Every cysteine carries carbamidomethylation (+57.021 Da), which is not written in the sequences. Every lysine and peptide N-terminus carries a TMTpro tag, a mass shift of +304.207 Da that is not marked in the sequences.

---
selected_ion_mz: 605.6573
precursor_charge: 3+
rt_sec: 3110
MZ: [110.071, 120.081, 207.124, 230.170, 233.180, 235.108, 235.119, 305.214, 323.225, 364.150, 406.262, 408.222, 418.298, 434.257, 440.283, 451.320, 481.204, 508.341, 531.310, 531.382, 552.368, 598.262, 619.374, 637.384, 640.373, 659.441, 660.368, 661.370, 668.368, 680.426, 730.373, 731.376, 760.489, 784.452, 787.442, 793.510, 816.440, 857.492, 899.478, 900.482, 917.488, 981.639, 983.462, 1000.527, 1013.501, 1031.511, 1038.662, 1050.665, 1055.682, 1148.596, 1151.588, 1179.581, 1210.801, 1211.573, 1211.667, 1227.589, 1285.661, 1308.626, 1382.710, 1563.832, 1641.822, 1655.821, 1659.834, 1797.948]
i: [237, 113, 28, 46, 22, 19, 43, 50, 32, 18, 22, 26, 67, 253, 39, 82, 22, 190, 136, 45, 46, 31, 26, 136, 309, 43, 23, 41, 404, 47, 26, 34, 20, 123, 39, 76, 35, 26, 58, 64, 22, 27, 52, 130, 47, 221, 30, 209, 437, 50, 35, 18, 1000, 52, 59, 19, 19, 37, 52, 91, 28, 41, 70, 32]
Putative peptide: EPHFTDFEGK (high, 99%)
PTMs: only the fixed ones; Formula: C71[13C]14H125N15[15N]4O24; Bond coverage: 9 of 9; Source protein: Sodium-coupled neutral amino acid transporter 3 (Slc38a3, Q9JHZ9); Precursor neutral mass: 1813.950 Da; Order not fixed by the main ion series: none
Identified fragments:
y1: 451.320
y2: 508.341
y3: 637.384
y4: 784.452
y5: 899.478
y6: 1000.527
b1: 434.257
b2: 531.310
b3: 668.368
b4^2: 408.222
b6: 1031.511
y3-H2O: 619.374
b6-H2O: 1013.501
a1: 406.262
a3: 640.373
internal PH-CO: 207.124
internal PH: 235.119
internal FTD: 364.150
internal PHFTD: 598.262
immonium H: 110.071
immonium F: 120.081
tag ion: 305.214
y5 M+1: 900.482

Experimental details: The material is from Rattus norvegicus. The sample: material: hippocampus; time: young adult (8 weeks old at start); tmt mix: ethanol gavage and water gavage rats; fraction: 19. Peptides were generated by digestion with trypsin. The experiment used Q Exactive HF as its mass spectrometer.